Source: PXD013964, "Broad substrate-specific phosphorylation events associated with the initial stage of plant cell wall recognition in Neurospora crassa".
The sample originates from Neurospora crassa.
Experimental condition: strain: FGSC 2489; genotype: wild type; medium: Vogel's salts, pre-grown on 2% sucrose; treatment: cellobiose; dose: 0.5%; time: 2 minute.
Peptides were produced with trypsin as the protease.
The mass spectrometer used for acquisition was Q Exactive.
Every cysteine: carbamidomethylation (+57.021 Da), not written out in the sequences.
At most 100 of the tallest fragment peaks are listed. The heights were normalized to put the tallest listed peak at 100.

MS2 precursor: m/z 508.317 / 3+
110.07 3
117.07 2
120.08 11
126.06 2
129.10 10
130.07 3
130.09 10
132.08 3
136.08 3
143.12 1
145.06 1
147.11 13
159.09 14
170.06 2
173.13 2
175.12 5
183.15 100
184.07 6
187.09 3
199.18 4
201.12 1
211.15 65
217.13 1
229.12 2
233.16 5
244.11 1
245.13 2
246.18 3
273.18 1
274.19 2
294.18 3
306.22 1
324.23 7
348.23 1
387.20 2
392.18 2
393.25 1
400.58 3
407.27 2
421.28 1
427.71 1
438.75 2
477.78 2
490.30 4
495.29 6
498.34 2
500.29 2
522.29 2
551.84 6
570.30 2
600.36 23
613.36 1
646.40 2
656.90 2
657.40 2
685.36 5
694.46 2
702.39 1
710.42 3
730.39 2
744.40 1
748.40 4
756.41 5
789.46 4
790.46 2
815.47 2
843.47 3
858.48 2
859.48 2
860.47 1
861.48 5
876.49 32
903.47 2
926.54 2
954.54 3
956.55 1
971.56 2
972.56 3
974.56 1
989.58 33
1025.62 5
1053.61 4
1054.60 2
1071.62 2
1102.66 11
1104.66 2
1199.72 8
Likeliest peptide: LPLPLISE(+14.02)RPFVK
ID confidence: more likely than not, 80%
Other candidates: LPLPLISER(+14.02)PFVK (less likely, 10%)
Localization is not certain.
Taxon: Neurospora crassa
Measured neutral mass: 1521.929 Da
Matched peaks, taking the likeliest candidate: 120.08 -> immonium F, 129.10 -> y1-H2O+, 130.09 -> y1-NH3+, 147.11 -> y1+, 173.13 -> internal IS-CO, 183.15 -> a2+, 201.12 -> internal IS, 211.15 -> b2+, 217.13 -> internal PF-CO, 245.13 -> internal PF, 246.18 -> y2+, 306.22 -> b3-H2O+, 324.23 -> b3+, 387.20 -> internal SE(+14.02)R, 393.25 -> y3+, 400.58 -> y10+++, 421.28 -> b4+, 438.75 -> y7++, 490.30 -> y4+, 495.29 -> y8++, 500.29 -> internal ISE(+14.02)R, 551.84 -> y9++, 600.36 -> y10++, 646.40 -> y5+, 656.90 -> y11++, 657.40 -> y11++ isotope, 710.42 -> internal PLISE(+14.02)R, 789.46 -> y6+, 876.49 -> y7+, 971.56 -> y8-H2O+, 972.56 -> y8-NH3+, 989.58 -> y8+, 1102.66 -> y9+, 1199.72 -> y10+